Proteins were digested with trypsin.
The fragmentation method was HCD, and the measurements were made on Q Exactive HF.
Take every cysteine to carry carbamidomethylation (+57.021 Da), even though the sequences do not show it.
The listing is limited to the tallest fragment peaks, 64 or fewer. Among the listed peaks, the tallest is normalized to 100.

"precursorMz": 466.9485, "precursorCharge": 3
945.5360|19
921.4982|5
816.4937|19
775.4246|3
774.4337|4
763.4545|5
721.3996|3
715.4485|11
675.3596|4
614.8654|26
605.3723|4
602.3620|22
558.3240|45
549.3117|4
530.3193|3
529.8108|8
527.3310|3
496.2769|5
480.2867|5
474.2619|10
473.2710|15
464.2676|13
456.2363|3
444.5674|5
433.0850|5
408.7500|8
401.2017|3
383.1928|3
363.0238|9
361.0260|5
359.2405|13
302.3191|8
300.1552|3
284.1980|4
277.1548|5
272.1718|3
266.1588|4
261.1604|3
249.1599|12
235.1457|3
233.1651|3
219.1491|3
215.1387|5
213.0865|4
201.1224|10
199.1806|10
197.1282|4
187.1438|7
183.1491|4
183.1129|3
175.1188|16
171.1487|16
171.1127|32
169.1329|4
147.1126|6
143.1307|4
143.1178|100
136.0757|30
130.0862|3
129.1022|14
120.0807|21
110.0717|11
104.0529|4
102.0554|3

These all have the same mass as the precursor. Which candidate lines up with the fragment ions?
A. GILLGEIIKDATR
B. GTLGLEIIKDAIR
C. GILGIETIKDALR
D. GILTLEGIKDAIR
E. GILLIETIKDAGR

Choice C (GILGIETIKDALR).

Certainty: high
Identified fragments:
  143.1178 a2
  558.3240 y10^2
  171.1127 b2
  614.8654 y11^2
  602.3620 y5
  816.4937 y7
  945.5360 y8
  175.1188 y1
  473.2710 y8^2
  359.2405 y3
  464.2676 y8-18^2
  715.4485 y6
  474.2619 y4
  529.8108 y9^2
  408.7500 y7^2
  187.1438 internal TI-28
  215.1387 internal TI
  197.1282 internal TI-18
  284.1980 b3
  102.0554 E immonium
  401.2017 internal GIET
  300.1552 internal GIE